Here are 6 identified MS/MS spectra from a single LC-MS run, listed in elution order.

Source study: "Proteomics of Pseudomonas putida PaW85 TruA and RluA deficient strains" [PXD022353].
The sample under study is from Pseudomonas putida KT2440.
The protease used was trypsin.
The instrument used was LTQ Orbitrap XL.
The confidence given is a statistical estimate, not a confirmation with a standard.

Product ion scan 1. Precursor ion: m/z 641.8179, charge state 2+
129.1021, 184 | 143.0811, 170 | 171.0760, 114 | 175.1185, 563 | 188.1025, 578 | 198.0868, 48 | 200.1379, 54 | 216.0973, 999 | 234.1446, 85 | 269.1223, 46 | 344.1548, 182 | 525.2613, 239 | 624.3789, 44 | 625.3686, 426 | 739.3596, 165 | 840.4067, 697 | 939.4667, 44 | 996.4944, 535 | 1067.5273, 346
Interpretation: NTAGVTVDYQSK
Match confidence: 99%
Bond coverage: 7 of 11 | Neutral mass: 1281.621 Da
Fragment annotation: y(1)-H2O 129.1021, a(2) 188.1025, b(2)-H2O 198.0868, b(2) 216.0973, y(2) 234.1446, b(3)-H2O 269.1223, b(4) 344.1548, y(4) 525.2613, y(6) 739.3596, y(7) 840.4067, y(8) 939.4667, y(9) 996.4944, y(10) 1067.5273

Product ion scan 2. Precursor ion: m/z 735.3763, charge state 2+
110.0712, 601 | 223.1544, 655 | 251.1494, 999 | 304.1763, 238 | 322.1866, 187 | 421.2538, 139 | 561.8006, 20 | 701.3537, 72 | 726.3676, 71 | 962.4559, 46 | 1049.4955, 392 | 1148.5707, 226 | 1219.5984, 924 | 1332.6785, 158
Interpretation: HLAVSNFSVENPR
Match confidence: 99%
Bond coverage: 6 of 12 | Neutral mass: 1468.738 Da
Fragment annotation: Imm-H 110.0712, a(2) 223.1544, b(2) 251.1494, b(3)-H2O 304.1763, b(3) 322.1866, b(4) 421.2538, y(6) 701.3537, parent-H2O^2 726.3676, y(8) 962.4559, y(9) 1049.4955, y(10) 1148.5707, y(11) 1219.5984, y(12) 1332.6785

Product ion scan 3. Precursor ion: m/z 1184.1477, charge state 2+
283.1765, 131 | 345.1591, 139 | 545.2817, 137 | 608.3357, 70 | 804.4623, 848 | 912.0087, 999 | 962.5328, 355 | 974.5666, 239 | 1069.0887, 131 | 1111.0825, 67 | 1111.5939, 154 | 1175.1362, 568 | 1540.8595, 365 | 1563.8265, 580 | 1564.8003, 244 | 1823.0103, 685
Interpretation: MVGGVTPGKGGTTHLGLPVFNTVK
Match confidence: 90%
Bond coverage: 9 of 23 | Neutral mass: 2366.281 Da
Fragment annotation: internal PGK 283.1765, b(4) 345.1591, b(6) 545.2817, y(5) 608.3357, y(7) 804.4623, y(18)^2 912.0087, y(19)^2 962.5328, y(9) 974.5666, y(22)^2 1069.0887, b(23)^2 1111.0825, b(23)^2 13C 1111.5939, parent-H2O^2 1175.1362, y(15) 1540.8595, b(17) 1563.8265, y(18) 1823.0103

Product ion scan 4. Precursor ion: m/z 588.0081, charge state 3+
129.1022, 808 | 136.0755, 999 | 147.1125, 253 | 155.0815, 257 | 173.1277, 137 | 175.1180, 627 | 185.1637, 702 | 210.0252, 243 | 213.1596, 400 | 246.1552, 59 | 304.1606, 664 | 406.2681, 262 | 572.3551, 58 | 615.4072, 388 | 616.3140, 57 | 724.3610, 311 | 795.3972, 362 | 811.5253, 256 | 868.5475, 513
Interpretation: VLADPGNGAVGPVLELLK
Match confidence: 90%
Bond coverage: 7 of 17 | Neutral mass: 1761.002 Da
Fragment annotation: y(1)-H2O 129.1022, y(1) 147.1125, internal PG 155.0815, a(2) 185.1637, b(2) 213.1596, y(7)^2 406.2681, y(5) 615.4072, b(8) 724.3610, b(9) 795.3972, y(7) 811.5253, y(8) 868.5475

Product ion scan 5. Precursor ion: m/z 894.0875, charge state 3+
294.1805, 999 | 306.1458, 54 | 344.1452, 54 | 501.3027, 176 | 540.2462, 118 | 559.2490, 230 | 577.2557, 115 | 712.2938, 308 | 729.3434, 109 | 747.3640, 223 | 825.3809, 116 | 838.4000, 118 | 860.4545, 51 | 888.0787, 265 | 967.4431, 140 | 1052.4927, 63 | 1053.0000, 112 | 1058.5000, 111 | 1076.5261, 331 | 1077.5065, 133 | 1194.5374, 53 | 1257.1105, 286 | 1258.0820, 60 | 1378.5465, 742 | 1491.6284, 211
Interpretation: EGDKFAVLTDILGDEDHLGDMDFK
Match confidence: 90%
Bond coverage: 10 of 23 | Neutral mass: 2679.241 Da
Fragment annotation: y(2) 294.1805, y(4) 540.2462, b(5)-H2O 559.2490, b(5) 577.2557, y(6) 712.2938, b(7)-H2O 729.3434, b(7) 747.3640, y(7) 825.3809, b(8) 860.4545, parent-H2O^3 888.0787, y(17)^2 967.4431, y(19)^2 1052.4927, y(19)^2 13C 1053.0000, b(10)-H2O 1058.5000, b(10) 1076.5261, y(12) 1378.5465, y(13) 1491.6284

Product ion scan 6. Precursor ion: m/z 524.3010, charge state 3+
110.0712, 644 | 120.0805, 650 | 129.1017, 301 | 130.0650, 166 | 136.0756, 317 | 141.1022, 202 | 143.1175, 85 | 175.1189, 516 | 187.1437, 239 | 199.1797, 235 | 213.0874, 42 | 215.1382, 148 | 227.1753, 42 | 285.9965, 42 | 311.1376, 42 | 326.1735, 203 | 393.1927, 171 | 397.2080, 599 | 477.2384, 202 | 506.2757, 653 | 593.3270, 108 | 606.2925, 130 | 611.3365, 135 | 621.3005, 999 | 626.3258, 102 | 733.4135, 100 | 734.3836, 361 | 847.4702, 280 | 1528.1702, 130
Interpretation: TLAPDIILLDISMR
Match confidence: 99%
Bond coverage: 8 of 13 | Neutral mass: 1569.881 Da
Fragment annotation: y(1) 175.1189, a(2) 187.1437, internal II-CO 199.1797, internal PD 213.0874, b(2) 215.1382, internal II 227.1753, y(3) 393.1927, internal LAPD 397.2080, y(4) 506.2757, b(6)-H2O 593.3270, b(6) 611.3365, y(5) 621.3005, y(6) 734.3836, y(7) 847.4702